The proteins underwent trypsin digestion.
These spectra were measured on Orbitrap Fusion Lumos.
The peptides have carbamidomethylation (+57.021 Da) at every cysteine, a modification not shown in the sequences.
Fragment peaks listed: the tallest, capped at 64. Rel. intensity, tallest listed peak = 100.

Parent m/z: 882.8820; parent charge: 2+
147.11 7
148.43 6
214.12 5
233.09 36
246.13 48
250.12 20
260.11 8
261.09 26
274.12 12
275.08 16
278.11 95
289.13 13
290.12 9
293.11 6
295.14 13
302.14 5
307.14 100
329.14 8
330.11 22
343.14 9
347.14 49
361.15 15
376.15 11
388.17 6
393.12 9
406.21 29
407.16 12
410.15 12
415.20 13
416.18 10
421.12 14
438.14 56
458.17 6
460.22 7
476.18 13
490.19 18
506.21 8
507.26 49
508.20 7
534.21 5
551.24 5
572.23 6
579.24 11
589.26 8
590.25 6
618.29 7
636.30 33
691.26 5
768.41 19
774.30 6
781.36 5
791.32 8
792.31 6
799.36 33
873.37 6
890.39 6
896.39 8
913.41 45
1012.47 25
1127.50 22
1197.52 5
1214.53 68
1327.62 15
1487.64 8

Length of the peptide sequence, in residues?
It contains 14 residues.

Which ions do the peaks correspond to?
147.11: y1
307.14: y2
406.21: y3
507.26: y4
636.30: y5
799.36: y6
913.41: y7
1012.47: y8
1127.50: y9
1214.53: y10
1327.62: y11
1487.64: y12
278.11: b2
438.14: b3
289.13: y2-H2O
290.12: y2-NH3
618.29: y5-H2O
781.36: y6-H2O
896.39: y7-NH3
260.11: b2-H2O
261.09: b2-NH3
421.12: b3-NH3
250.12: a2
410.15: a3
214.12: internal-VN
246.13: internal-CL-CO
274.12: internal-CL
275.08: internal-NC
293.11: internal-YE
302.14: internal-SN[Deamidated]V
329.14: internal-N[Deamidated]VN
343.14: internal-CLS-H2O
361.15: internal-CLS
388.17: internal-NCL
407.16: internal-NYE
416.18: internal-SN[Deamidated]VN
476.18: internal-CLSN[Deamidated]
490.19: internal-ETVC
508.20: internal-NYET

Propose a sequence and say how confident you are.
YNCLSN[Deamidated]VNYETVCK (confidence 99%)

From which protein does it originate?
Uncharacterized protein (g.8278, A0A1B6GHS2, Cuerna arida), residues 82 to 95 (shared; other genes: 1).

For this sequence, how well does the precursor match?
Error in ppm: 0.0 (calculated m/z 882.8820).

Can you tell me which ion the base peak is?
m/z 307.14 represents y2, namely the last 2 residues (CK), charge 1+.

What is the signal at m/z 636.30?
Identity of m/z 636.30: y5 - the last 5 residues (ETVCK), charge 1+.